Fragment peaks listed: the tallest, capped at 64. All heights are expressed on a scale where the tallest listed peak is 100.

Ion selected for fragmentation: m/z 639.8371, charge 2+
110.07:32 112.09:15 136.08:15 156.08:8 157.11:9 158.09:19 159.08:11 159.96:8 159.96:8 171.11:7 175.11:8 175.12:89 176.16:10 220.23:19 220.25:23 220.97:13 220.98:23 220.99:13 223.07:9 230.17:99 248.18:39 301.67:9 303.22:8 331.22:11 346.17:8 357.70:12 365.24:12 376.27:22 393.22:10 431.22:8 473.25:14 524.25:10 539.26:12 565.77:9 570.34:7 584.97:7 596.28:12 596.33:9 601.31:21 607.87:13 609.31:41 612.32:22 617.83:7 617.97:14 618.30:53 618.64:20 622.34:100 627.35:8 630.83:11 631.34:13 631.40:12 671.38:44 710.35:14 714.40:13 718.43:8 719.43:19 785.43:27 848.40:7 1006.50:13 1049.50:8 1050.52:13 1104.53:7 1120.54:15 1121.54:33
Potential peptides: {"[TMT6plex]-GGEQIAMSTR": 0.99}
PTMs: a TMT 6/10/11-plex tag on the N-terminus
Precursor error: -0.3 ppm
Bond coverage: 5 of 9
Precursor neutral mass: 1277.660 Da
Residues the ladder does not order: G1-E3, M7-T9
Annotated peaks: 175.12 -> y1, 473.25 -> b3, 601.31 -> b4, 714.40 -> b5, 785.43 -> b6, 157.11 -> y1-H2O, 158.09 -> y1-NH3, 346.17 -> y3-NH3, 630.83 -> parent-H2O 2+, 112.09 -> imm. R-NH3, 230.17 -> tag ion, 631.34 -> parent-H2O 2+ M+1

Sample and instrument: Biological source: Oceanidesulfovibrio marinus. Sample conditions: run type: fraction series; strain: CS1; material: cells. Digestion enzyme: trypsin. For these measurements the instrument was Q Exactive Plus and fragmentation was done by HCD.